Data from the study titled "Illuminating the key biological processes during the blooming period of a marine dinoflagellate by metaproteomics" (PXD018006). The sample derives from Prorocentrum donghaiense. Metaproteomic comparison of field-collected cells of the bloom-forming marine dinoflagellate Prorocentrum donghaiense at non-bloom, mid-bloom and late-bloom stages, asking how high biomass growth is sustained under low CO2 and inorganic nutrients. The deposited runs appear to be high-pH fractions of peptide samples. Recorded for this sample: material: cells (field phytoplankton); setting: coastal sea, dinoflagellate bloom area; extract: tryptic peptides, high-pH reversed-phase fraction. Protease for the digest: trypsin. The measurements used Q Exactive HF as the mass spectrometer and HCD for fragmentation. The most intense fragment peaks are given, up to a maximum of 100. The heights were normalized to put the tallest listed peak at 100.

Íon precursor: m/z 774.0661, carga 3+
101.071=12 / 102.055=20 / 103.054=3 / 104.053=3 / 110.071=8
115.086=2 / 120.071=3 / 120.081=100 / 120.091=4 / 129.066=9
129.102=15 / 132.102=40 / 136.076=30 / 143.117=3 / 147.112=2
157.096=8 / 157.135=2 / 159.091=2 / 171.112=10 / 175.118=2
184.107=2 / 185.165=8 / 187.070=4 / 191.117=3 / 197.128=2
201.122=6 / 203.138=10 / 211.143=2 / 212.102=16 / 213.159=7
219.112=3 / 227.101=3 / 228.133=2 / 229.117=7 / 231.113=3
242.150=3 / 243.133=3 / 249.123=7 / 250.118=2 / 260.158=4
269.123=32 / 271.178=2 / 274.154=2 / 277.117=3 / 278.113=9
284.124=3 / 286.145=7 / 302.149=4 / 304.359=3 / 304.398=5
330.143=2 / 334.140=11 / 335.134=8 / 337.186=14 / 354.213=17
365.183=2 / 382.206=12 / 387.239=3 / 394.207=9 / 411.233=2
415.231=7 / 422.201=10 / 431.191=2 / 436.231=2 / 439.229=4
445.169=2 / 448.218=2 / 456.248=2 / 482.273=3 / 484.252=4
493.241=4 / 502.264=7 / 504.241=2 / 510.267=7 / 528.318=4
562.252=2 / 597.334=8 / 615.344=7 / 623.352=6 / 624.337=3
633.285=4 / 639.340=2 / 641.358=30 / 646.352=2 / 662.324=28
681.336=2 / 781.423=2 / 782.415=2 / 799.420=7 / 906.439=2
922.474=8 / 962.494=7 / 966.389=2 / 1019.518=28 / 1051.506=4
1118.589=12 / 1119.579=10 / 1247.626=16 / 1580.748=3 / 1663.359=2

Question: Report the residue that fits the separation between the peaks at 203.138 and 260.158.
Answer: Delta = 57.020; match: glycine (G) (residue mass 57.021).

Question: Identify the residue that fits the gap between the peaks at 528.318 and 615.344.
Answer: With a residue mass of 87.032, serine (S) matches the gap of 87.026.

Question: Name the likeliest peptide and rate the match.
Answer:
1. LPGFLSPSYGVEFADVPNGLGAL	99%

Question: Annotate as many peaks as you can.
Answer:
101.071 int(GA-CO)
102.055 Imm-E
120.081 Imm-F
129.066 int(GA)
129.102 int(GV-CO)
132.102 y1+
136.076 Imm-Y
143.117 int(GL-CO)
157.096 int(GV)
171.112 int(GL)
184.107 int(PN-CO)
187.070 int(AD)
191.117 int(FA-CO)
197.128 int(VP)
201.122 int(LS)
203.138 y2+
211.143 b2+
212.102 int(PN)
219.112 int(FA)
228.133 int(GLG)
229.117 int(VE)
242.150 y3-H2O+
249.123 int(EF-CO)
260.158 y3+
269.123 int(PNG)
277.117 int(EF)
302.149 int(PGF)
334.140 int(FAD)
382.206 int(PNGL)
387.239 a4+
415.231 b4+
439.229 int(PNGLG)
502.264 int(PGFLS)
504.241 int(PSYGV)
510.267 int(PNGLGA)
528.318 b5+
597.334 b6-H2O+
615.344 b6+
624.337 y7-NH3+
633.285 int(PSYGVE)
641.358 y7+
781.423 b8-H2O+
799.420 b8+
962.494 b9+
1019.518 b10+
1118.589 b11+
1247.626 b12+
1580.748 b15+